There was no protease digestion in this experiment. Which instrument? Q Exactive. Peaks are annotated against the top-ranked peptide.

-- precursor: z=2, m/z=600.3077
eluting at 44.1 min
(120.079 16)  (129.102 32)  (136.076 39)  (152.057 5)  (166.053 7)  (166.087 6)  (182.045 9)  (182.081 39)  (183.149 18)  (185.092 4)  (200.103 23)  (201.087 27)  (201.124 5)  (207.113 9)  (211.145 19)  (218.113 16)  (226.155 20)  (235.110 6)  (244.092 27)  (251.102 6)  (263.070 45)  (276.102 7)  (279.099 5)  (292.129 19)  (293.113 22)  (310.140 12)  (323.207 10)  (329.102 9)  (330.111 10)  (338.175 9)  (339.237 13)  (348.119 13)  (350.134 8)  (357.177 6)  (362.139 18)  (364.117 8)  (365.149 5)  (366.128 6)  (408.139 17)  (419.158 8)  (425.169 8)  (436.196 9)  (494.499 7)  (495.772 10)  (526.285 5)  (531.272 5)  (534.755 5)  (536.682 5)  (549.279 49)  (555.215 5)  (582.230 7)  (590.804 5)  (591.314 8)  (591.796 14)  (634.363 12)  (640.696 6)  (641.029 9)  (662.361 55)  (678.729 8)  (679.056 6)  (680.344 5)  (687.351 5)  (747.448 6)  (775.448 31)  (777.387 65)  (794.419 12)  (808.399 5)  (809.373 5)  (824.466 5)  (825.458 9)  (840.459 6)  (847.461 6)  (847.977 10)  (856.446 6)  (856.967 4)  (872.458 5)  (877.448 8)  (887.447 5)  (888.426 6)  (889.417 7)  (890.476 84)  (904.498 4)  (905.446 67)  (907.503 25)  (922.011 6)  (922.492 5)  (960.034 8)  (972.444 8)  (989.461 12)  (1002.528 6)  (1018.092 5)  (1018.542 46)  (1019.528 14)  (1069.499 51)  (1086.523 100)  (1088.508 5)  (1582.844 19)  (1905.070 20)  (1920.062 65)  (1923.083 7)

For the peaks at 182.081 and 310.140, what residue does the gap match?
They sit 128.059 apart, and that matches glutamine (Q) (residue mass 128.059).

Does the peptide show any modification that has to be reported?
No, none.

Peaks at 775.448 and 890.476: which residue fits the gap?
The interval measures 115.028 and matches aspartate (D), residue mass 115.027.

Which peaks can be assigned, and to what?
{"y1": 182.081, "y2": 310.140, "y3": 425.169, "y9": 1086.523, "b2": 211.145, "b5": 549.279, "b6": 662.361, "b7": 775.448, "b8": 890.476, "b9": 1018.542, "y2-18": 292.129, "y2-17": 293.113, "y3-17": 408.139, "y8-17": 972.444, "y9-17": 1069.499, "y9-18^2": 534.755, "b5-18": 531.272, "b8-18": 872.458, "a2": 183.149, "a7": 747.448, "precursor-17^2": 591.796, "DQ internal": 244.092, "LDQ internal": 357.177, "PNSH internal": 436.196, "immonium Y": 136.076}

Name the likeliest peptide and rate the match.
IPNSHILDQY
ID confidence: secure, 99%